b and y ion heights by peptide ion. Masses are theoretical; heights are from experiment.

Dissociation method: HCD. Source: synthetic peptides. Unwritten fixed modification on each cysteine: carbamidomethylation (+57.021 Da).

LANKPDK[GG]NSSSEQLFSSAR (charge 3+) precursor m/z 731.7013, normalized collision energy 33
175.119(0.12) [y1]
185.128(0.25) [b2]
246.156(0.04) [y2]
284.148(0.02) [y5++]
299.171(0.13) [b3]
333.188(0.12) [y3]
420.220(0.47) [y4]
427.266(0.06) [b4]
441.246(0.02) [b7++]
498.267(0.02) [b8++]
567.289(1.00) [y5]
585.299(0.02) [b10++]
628.815(0.02) [b11++]
639.346(0.07) [b6]
680.373(0.68) [y6]
693.336(0.05) [b12++]
757.366(0.04) [b13++]
777.879(0.02) [y13++]
808.431(0.50) [y7]
813.908(0.02) [b14++]
835.392(0.02) [y14++]
881.484(0.05) [b7]
883.919(0.22) [y15++]
937.474(0.25) [y8]
947.966(0.06) [y16++]
995.527(0.03) [b8]
1004.988(0.07) [y17++]
1024.506(0.42) [y9]
1040.506(0.05) [y18++]
1082.559(0.03) [b9]
1111.538(0.22) [y10]
1169.591(0.02) [b10]
1198.570(0.17) [y11]
1312.613(0.09) [y12]
1385.666(0.02) [b12]
1554.751(0.02) [y13]
1669.778(0.01) [y14]
1766.830(0.02) [y15]

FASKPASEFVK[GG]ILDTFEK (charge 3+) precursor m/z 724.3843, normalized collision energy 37
147.113(0.39) [y1]
219.113(0.35) [b2]
276.155(0.30) [y2]
306.145(0.11) [b3]
345.184(0.03) [b7++]
409.706(0.04) [b8++]
423.224(0.45) [y3]
434.240(0.07) [b4]
483.240(0.05) [b9++]
524.271(0.60) [y4]
554.306(0.15) [y8++]
602.330(0.09) [b6]
603.840(0.05) [y9++]
639.298(0.61) [y5]
653.843(0.03) [b11++]
689.362(0.07) [b7]
752.383(1.00) [y6]
818.404(0.42) [b8]
865.467(0.91) [y7]
869.457(0.03) [y14++]
965.473(0.33) [b9]
1064.541(0.21) [b10]
1107.604(0.42) [y8]
1206.673(0.13) [y9]
1353.741(0.05) [y10]

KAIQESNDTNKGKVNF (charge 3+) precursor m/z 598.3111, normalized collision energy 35
166.086(1.00) [y1]
200.139(0.70) [b2]
280.129(0.95) [y2]
285.666(0.05) [b5++]
313.223(0.75) [b3]
329.182(0.05) [b6++]
346.708(0.15) [y6++]
403.730(0.15) [y7++]
441.282(0.20) [b4]
443.717(0.10) [b8++]
454.253(0.35) [y8++]
494.241(0.10) [b9++]
507.293(0.10) [y4]
511.767(0.05) [y9++]
564.314(0.65) [y5]
570.325(0.25) [b5]
612.304(0.15) [y11++]
643.820(0.15) [b12++]
657.357(0.15) [b6]
676.826(0.15) [y12++]
692.409(0.30) [y6]
707.868(0.20) [b13++]
740.855(0.20) [y13++]
757.402(0.15) [b14++]
771.400(0.15) [b7]
797.397(0.25) [y14++]
806.452(0.20) [y7]
814.424(0.05) [b15++]
832.916(0.15) [y15++]
886.427(0.35) [b8]
907.500(0.10) [y8]
987.474(0.05) [b9]
1022.527(0.05) [y9]

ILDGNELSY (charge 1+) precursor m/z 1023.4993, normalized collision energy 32
182.081(0.10) [y1]
227.175(0.55) [b2]
269.113(0.25) [y2]
342.202(0.39) [b3]
399.224(0.12) [b4]
513.267(0.28) [b5]
625.283(0.58) [y5]
642.309(1.00) [b6]
755.393(0.07) [b7]
842.425(0.01) [b8]

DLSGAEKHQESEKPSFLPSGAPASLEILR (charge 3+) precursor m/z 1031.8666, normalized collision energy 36
175.119(0.13) [y1]
229.118(0.10) [b2]
288.203(0.03) [y2]
316.150(0.03) [b3]
373.172(0.02) [b4]
401.287(0.07) [y3]
444.209(0.06) [b5]
530.330(0.02) [y4]
573.251(0.02) [b6]
605.843(0.02) [y12++]
643.414(0.02) [y5]
720.342(0.03) [b13++]
730.446(0.04) [y6]
801.483(0.02) [y7]
898.536(0.33) [y8]
942.460(0.01) [b17++]
966.464(0.05) [b9]
969.573(0.03) [y9]
1026.594(0.08) [y10]
1095.506(0.05) [b10]
1098.532(0.02) [b21++]
1113.626(0.14) [y11]
1182.539(0.03) [b11]
1210.679(1.00) [y12]
1311.581(0.06) [b12]
1323.763(0.10) [y13]
1439.676(0.03) [b13]
1470.832(0.03) [y14]
1557.864(0.03) [y15]
1654.916(0.07) [y16]

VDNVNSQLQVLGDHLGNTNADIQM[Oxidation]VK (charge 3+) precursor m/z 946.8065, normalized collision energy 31
147.113(0.06) [y1]
215.103(0.32) [b2]
246.181(0.04) [y2]
329.146(1.00) [b3]
393.217(0.16) [y3]
428.214(0.13) [b4]
521.275(0.14) [y4]
629.289(0.04) [b6]
634.359(0.24) [y5]
728.864(0.11) [y13++]
749.386(0.04) [y6]
786.378(0.04) [y14++]
814.888(0.20) [y15++]
820.423(0.10) [y7]
871.431(0.30) [y16++]
920.965(0.20) [y17++]
934.466(0.05) [y8]
952.977(0.05) [b18++]
984.994(0.18) [y18++]
1035.514(0.10) [y9]
1041.536(0.30) [y19++]
1105.565(0.04) [y20++]
1149.081(0.26) [y21++]
1149.557(0.24) [y10]
1206.103(0.46) [y22++]
1206.578(0.66) [y11]
1255.637(0.19) [y23++]
1312.658(0.04) [y24++]
1319.662(0.14) [y12]
1628.770(0.05) [y15]
1741.854(0.05) [y16]

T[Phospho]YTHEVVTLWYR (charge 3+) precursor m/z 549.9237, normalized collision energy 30
175.119(0.06) [y1]
262.634(0.02) [y3++]
319.176(0.09) [y4++]
338.182(0.22) [y2]
524.262(1.00) [y3]
601.819(0.03) [y9++]
637.346(0.45) [y4]
652.343(0.08) [y10++]
733.875(0.05) [y11++]
738.393(0.65) [y5]
811.302(0.07) [b6]
837.462(0.17) [y6]
936.530(0.03) [y7]
1065.573(0.06) [y8]

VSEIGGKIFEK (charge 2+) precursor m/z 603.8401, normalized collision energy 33
147.113(0.16) [y1]
187.108(0.21) [b2]
276.155(0.08) [y2]
316.150(0.20) [b3]
389.727(0.07) [y7++]
423.224(0.25) [y3]
429.234(0.02) [b4]
446.269(0.24) [y8++]
510.790(0.09) [y9++]
536.308(0.16) [y4]
554.306(0.40) [y10++]
664.403(0.03) [y5]
671.372(0.02) [b7]
721.424(0.14) [y6]
778.446(1.00) [y7]
784.456(0.03) [b8]
891.530(0.42) [y8]
931.525(0.02) [b9]
1020.572(0.18) [y9]
1060.567(0.02) [b10]
1107.604(0.20) [y10]